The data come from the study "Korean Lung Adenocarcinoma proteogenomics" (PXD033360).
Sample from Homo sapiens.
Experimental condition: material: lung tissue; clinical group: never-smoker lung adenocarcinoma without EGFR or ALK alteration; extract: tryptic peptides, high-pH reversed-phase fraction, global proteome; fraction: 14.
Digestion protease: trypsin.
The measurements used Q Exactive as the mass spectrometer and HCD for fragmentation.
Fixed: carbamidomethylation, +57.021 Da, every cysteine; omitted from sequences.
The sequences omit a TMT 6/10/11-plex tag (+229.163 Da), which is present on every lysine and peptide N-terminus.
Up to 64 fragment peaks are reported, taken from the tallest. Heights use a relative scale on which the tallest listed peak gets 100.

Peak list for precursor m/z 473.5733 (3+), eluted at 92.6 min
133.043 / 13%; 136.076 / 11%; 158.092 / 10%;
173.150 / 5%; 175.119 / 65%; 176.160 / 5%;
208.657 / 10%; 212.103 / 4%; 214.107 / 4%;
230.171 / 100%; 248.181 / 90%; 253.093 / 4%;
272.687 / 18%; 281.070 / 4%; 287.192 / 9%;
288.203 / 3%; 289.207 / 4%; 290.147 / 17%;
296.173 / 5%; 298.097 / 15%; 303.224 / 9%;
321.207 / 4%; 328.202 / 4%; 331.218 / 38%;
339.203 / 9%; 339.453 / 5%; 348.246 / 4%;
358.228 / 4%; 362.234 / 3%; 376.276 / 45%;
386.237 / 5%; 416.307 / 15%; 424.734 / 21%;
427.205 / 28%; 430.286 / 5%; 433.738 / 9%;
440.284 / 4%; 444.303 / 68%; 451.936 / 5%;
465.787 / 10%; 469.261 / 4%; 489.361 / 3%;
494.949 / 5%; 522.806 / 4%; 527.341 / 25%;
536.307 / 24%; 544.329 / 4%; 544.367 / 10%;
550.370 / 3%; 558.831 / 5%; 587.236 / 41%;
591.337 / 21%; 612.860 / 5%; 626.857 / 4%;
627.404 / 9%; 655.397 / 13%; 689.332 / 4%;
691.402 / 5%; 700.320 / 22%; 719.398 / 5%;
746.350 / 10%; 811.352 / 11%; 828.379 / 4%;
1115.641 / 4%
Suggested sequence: TIM(ox)QLCHDR
ID confidence: 0.99
Alternatives: n/a
Modified residues: oxidation on M3
Molecular formula: C55[13C]4H100N17[15N]O18S2
Calculated monoisotopic mass: 1417.7009 Da
Matched intensity: 55%
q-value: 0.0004
Residues whose order the peaks leave open: none
Assignments: imm C(cam) 133.043, y1-NH3 158.092, y1 175.119, y3^2+ 214.107, tag ion 230.171, y2 290.147, a1 303.224, b1 331.218, a2 416.307, y3 427.205, b2 444.303, b3-CH4SO 527.341, y4 587.236, b3 591.337, b4-CH4SO 655.397, a4 691.402, y5 700.320, b4 719.398, y6-NH3 811.352, y6 828.379